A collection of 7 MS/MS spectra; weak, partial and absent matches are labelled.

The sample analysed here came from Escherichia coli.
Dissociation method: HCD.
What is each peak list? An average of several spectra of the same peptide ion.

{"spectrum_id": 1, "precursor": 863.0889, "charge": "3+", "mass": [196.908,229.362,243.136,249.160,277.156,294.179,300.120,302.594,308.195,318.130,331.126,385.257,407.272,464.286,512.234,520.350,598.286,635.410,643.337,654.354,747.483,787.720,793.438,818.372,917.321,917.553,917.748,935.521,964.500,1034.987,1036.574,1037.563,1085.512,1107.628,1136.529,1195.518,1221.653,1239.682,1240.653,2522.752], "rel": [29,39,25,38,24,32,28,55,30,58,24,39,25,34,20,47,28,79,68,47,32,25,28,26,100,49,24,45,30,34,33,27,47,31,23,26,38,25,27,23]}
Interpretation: YLTSDGNLTTNDAGGATAATLDGLFK 0.90
Explained peaks: y9 at 935.521, a2 at 249.160, y13 at 1221.653, y4 at 464.286, y10 at 1036.574, y2 at 294.179, y11 at 1107.628, y7 at 793.438, y10 isotope at 1037.563, y3 at 407.272, b2 at 277.156, internal TND at 331.126

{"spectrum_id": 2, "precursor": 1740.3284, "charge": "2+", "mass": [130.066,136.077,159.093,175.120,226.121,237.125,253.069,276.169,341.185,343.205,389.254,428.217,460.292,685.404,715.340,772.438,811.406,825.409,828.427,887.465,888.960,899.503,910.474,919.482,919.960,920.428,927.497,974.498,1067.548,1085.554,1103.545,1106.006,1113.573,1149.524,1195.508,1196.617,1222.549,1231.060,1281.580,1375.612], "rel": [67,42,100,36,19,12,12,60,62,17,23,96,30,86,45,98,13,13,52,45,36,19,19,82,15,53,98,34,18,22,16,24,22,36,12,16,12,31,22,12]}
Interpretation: QLSRDDIVWTYSGVRPLC(cam)DDESDSPQAITR 0.90
Explained peaks: immonium W at 159.093, b8 at 927.497, y7 at 772.438, y6 at 685.404, y2 at 276.169, b7 at 828.427, b6 at 715.340, y8 at 887.465, immonium Y at 136.077, y1 at 175.120, b15 2+ at 888.960, y9 at 974.498, y4 at 460.292, y3 at 389.254, b9 at 1113.573, a8 at 899.503, b8-NH3 at 910.474, internal PQ at 226.121, y10 at 1103.545, b10-H2O at 1196.617, b7-NH3 at 811.406

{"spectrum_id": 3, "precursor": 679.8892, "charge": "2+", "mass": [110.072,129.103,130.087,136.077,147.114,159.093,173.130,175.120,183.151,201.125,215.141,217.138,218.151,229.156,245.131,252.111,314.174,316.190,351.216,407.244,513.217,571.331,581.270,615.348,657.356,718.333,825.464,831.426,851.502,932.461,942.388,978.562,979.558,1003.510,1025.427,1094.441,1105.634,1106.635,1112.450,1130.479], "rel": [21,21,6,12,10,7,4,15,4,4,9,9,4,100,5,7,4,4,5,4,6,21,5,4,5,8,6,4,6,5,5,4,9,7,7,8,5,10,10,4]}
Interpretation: GMIELQKEGLIK 0.60
Explained peaks: y1-H2O at 129.103, y1 at 147.114, y1-NH3 at 130.087

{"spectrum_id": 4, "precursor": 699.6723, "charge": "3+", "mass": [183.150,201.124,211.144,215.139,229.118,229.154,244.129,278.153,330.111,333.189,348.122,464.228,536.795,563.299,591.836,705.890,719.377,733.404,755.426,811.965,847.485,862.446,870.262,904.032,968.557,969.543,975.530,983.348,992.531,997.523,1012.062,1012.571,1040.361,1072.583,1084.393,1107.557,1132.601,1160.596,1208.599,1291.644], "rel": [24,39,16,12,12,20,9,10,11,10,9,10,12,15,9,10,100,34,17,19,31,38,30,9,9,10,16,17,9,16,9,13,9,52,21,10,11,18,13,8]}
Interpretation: TSIDTSMGMTPLEGLVMGTR 0.90
Explained peaks: y10 at 1072.583, y8 at 862.446, y7 at 733.404, y9 at 975.530, y5 at 563.299, y10 2+ at 536.795, y4 at 464.228, y3 at 333.189

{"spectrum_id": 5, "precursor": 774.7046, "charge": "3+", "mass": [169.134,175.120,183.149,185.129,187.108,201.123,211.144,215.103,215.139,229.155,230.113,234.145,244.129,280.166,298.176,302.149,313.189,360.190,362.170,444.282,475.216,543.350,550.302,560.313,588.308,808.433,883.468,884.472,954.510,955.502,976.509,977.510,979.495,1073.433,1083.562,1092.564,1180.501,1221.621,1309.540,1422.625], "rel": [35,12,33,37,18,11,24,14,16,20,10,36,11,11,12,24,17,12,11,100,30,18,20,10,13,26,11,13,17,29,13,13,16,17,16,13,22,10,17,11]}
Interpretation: ALQPVYDLLENC(gsh)DVPISK 0.90
Explained peaks: y4 at 444.282, b2 at 185.129, y2 at 234.145, internal PVYD at 475.216, y8 at 1180.501, y5 at 543.350, b3 at 313.189, y9 at 1309.540, internal PVYDL at 588.308, internal PVY at 360.190, internal PIS at 298.176, internal PIS-H2O at 280.166, y10 at 1422.625

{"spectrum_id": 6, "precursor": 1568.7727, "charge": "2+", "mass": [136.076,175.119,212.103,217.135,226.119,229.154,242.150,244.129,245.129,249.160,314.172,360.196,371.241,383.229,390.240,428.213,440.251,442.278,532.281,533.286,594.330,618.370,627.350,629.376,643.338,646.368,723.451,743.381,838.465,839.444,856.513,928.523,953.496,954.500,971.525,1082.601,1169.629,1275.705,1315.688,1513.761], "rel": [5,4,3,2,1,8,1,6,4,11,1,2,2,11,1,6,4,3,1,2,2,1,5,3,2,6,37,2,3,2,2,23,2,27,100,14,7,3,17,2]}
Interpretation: ASTGRIYIQNVDHC(cam)NTHSPFDPAIAPVR 0.90
Explained peaks: y7 at 723.451, y10 at 1082.601, y11 at 1169.629, immonium Y at 136.076, y1 at 175.119, y4 at 442.278, y3 at 371.241, internal IYI at 390.240

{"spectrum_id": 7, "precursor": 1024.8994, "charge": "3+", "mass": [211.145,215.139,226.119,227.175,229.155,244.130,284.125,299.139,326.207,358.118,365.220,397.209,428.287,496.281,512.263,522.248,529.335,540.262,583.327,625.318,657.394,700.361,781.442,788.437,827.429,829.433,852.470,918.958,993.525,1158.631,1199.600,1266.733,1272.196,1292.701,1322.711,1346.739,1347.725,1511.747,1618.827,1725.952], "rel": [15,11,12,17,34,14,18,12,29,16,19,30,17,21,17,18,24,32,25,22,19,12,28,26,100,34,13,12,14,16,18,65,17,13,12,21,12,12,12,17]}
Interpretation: LMASHPGLVVELVPMVTR(cit)GDVILDTPLAK 0.60
Explained peaks: b5 at 540.262, y5 at 529.335, b13 at 1346.739, b5-H2O at 522.248, a5 at 512.263, y4 at 428.287, b22 2+ at 1158.631, b13 isotope at 1347.725